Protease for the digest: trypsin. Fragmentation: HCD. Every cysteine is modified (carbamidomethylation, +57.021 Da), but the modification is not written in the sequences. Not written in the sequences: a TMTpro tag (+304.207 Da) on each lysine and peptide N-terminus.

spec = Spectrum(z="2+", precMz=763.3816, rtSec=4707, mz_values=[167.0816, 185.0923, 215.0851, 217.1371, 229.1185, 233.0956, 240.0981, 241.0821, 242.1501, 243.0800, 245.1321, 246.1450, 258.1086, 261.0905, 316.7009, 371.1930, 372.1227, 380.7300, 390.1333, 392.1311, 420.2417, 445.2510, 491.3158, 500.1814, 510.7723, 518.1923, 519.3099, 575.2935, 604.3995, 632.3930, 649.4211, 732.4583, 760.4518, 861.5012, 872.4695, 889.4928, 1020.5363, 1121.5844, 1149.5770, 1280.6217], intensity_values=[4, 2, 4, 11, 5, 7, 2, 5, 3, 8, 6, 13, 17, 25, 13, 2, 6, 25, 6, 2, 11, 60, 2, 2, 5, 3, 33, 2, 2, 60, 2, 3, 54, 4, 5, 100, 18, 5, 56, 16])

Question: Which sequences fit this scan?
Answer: DVLQEMEMLN
How sure: 99%

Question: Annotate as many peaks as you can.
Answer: internal ML-CO = 217.1371; y2-NH3 = 229.1185; internal EM-CO = 233.0956; internal QE-H2O = 240.0981; internal LQ = 242.1501; internal EM-H2O = 243.0800; internal ML = 245.1321; y2 = 246.1450; internal QE = 258.1086; internal EM = 261.0905; internal LQE = 371.1930; internal EME-H2O = 372.1227; internal EME = 390.1333; internal MEM = 392.1311; b1 = 420.2417; a2 = 491.3158; internal QEME = 518.1923; b2 = 519.3099; a3 = 604.3995; b3 = 632.3930; a4 = 732.4583; b4 = 760.4518; a5 = 861.5012; b5-NH3 = 872.4695; b5 = 889.4928; b6 = 1020.5363; a7 = 1121.5844; b7 = 1149.5770; b8 = 1280.6217

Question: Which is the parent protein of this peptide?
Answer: Vesicle-fusing ATPase (Nsf, P46460), residues 650 to 659.

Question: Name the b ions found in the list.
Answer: b1, b2, b3, b4, b5, b6, b7 and b8.